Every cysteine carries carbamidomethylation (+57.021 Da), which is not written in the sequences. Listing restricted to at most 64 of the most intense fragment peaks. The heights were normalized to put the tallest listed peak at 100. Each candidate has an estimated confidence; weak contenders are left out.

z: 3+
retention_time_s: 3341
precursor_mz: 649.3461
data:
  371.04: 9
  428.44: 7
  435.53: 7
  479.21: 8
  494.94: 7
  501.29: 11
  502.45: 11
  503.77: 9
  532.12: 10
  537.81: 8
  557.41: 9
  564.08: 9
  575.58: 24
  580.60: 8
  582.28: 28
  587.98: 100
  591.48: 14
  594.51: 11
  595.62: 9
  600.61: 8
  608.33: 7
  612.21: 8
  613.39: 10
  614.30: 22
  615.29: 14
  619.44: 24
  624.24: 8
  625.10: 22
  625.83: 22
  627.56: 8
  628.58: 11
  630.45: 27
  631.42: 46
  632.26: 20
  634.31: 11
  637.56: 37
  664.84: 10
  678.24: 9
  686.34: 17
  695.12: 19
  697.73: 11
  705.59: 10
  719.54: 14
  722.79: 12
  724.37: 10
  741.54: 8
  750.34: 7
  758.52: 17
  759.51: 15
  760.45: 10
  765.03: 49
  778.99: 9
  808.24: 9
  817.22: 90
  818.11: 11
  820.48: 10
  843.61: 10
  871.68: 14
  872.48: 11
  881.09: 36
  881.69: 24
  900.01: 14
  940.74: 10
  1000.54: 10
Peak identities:
428.44 b4
537.81 b9++
557.41 b5
587.98 y14+++
594.51 b10++
630.45 y5 or y10++
686.34 b6
695.12 y11++
741.54 y6-NH3
750.34 y12-H2O++
758.52 y6
817.22 y13++
843.61 b14++
871.68 y7
881.09 y14++
900.01 b15++
1000.54 y8
Sequences that fit:
1. ALKDEEKMELQEIQLK with an M+1 precursor - 90%
Mods: none
Elemental formula: C84H145N21O29S
Share of listed intensity explained: 37%

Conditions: Taxonomy: Mus musculus. The protein sample was treated with trypsin for digestion. Spectra were acquired by CID fragmentation; the instrument was LTQ Orbitrap Elite. Fragment tolerance: 0.5 m/z.